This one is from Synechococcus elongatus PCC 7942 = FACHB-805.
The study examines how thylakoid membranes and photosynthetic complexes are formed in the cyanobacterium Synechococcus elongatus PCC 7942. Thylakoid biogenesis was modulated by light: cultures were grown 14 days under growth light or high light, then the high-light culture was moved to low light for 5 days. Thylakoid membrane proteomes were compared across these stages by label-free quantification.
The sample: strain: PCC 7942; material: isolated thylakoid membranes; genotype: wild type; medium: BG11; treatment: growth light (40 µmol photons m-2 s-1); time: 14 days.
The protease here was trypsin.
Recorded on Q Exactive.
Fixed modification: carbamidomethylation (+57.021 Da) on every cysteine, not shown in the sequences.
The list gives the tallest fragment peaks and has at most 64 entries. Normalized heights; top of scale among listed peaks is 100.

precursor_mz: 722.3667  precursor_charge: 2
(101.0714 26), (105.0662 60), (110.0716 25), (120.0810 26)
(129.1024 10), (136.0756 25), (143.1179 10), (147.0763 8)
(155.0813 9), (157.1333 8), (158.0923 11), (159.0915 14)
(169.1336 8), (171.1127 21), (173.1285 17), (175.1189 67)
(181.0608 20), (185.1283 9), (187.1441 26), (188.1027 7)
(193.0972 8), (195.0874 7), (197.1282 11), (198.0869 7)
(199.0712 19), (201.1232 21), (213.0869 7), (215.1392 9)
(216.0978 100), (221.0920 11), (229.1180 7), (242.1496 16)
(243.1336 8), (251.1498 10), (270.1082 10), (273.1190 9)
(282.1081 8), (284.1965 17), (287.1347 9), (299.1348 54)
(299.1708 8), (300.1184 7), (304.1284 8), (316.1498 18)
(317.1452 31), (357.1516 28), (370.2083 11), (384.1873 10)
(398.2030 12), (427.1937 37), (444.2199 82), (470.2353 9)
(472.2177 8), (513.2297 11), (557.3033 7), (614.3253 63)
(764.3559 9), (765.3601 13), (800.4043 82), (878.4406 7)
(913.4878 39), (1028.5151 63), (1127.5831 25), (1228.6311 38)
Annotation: immonium Q = 101.0714; int. GL-CO = 143.1179; int. PG = 155.0813; y1-NH3 = 158.0923; immonium W = 159.0915; int. GL = 171.1127; int. TV-CO = 173.1285; y1 = 175.1189; a2 = 188.1027; b2-H2O = 198.0869; b2-NH3 = 199.0712; int. TV = 201.1232; b2 = 216.0978; int. DI = 229.1180; int. PGD = 270.1082; y2-NH3 = 273.1190; b3-H2O = 299.1348; b3-NH3 = 300.1184; int. TVD = 316.1498; b3 = 317.1452; b4-H2O = 398.2030; y4-NH3 = 427.1937; y4 = 444.2199; int. DIWG = 472.2177; b5-H2O = 513.2297; y5 = 557.3033; y6 = 614.3253; y7 = 800.4043; y8 = 913.4878; y9 = 1028.5151; y10 = 1127.5831; y11 = 1228.6311
Best hit: SQTVDIWGLPGDR
Reliability: 0.99
Calculated monoisotopic mass: 1442.7154 Da
Bond coverage: 9 of 12
Protein match: Uncharacterized protein (Synpcc7942_0621, Q31QL6)
Species: Synechococcus elongatus
Precursor neutral mass: 1442.719 Da